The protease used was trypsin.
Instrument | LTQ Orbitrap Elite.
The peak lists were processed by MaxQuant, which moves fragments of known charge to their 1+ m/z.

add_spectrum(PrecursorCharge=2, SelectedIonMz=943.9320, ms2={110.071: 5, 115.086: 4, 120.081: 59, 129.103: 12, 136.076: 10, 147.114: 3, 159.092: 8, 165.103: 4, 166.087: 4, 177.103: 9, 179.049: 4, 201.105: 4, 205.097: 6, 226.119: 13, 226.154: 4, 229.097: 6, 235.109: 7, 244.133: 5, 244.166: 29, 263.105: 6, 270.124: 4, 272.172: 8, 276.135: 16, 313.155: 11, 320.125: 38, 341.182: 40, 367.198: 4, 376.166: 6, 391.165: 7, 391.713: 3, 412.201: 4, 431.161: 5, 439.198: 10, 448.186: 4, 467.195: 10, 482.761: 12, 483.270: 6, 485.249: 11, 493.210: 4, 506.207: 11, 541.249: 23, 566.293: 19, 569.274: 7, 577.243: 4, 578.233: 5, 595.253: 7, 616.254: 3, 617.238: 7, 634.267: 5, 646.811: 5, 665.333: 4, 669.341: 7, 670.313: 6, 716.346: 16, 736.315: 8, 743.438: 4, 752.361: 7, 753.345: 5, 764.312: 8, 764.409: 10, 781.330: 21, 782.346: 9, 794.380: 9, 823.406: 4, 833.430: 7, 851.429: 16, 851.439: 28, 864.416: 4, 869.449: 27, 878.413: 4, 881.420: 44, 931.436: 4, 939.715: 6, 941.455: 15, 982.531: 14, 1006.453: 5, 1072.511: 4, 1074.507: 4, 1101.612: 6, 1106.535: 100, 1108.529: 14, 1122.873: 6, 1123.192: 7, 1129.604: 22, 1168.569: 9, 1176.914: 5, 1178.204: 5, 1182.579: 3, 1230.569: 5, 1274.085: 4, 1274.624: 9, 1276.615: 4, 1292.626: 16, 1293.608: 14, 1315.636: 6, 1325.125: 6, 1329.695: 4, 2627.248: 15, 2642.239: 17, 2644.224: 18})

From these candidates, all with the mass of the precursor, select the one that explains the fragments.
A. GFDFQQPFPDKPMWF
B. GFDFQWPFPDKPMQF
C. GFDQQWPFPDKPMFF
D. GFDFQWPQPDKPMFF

Answer: D
Looking at matched b and y ions, we get 7 for A, 9 for B, 9 for C and 14 for D.

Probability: 0.99
Marked peaks: 120.081 [imm F] | 159.092 [imm W] | 166.087 [y1] | 177.103 [a2] | 205.097 [b2] | 313.155 [y2] | 320.125 [b3] | 341.182 [internal PDK] | 412.201 [internal QWP] | 439.198 [a4] | 467.195 [b4] | 541.249 [y4] | 566.293 [internal PQPDK] | 569.274 [internal PDKPM] | 577.243 [b5-H2O] | 595.253 [b5] | 646.811 [y10 2+] | 669.341 [y5] | 716.346 [internal PDKPMF] | 764.312 [b6-NH3] | 781.330 [b6] | 881.420 [y7] | 1006.453 [b8] | 1106.535 [y9] | 1292.626 [y10]